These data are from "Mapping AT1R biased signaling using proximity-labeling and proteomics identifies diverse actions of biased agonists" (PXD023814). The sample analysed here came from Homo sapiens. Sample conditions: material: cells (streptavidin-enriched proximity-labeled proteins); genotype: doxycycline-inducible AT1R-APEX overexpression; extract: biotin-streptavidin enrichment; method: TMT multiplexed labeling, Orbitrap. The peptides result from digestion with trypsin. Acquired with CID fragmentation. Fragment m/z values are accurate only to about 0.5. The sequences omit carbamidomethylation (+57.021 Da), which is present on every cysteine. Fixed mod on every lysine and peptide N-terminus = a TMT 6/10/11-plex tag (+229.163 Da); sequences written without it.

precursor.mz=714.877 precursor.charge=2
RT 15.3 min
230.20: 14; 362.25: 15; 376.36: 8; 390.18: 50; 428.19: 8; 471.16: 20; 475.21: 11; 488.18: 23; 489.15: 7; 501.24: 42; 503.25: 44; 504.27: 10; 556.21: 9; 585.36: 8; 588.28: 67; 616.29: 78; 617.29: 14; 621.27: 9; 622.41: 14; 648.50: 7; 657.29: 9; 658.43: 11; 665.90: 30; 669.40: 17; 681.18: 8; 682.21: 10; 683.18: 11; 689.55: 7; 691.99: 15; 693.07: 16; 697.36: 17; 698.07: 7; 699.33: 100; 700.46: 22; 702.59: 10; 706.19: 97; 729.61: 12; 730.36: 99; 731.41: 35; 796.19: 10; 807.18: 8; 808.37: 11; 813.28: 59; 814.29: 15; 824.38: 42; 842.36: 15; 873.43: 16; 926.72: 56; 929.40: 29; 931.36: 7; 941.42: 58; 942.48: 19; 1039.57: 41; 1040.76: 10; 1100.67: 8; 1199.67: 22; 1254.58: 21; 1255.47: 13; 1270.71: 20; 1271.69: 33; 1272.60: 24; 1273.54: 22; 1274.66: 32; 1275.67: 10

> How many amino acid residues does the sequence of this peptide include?
It contains 10 residues.

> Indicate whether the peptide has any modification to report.
None.

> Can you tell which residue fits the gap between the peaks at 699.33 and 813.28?
Measured gap 113.95 versus residue mass 114.04: a match to asparagine (N).

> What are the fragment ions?
362.25 is a1; 390.18 is b1; 471.16 is y4-17; 475.21 is a2; 488.18 is y4; 489.15 is y4 iso1; 503.25 is b2; 504.27 is b2 iso1; 585.36 is y5-17; 588.28 is a3; 616.29 is b3; 617.29 is b3 iso1; 699.33 is y6; 700.46 is y6 iso1; 706.19 is parent-18^2; 730.36 is b4; 731.41 is b4 iso1; 813.28 is y7; 814.29 is y7 iso1; 941.42 is b6; 942.48 is b6 iso1; 1039.57 is y9; 1040.76 is y9 iso1; 1254.58 is b9; 1255.47 is b9 iso1

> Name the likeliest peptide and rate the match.
CLLNPNPSER
Certainty: 0.99

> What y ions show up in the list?
y4, y6, y7 and y9.

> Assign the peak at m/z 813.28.
The identity of the m/z 813.28 peak is y7: the last 7 residues (NPNPSER), charge 1+.

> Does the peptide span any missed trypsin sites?
Missed sites: 0.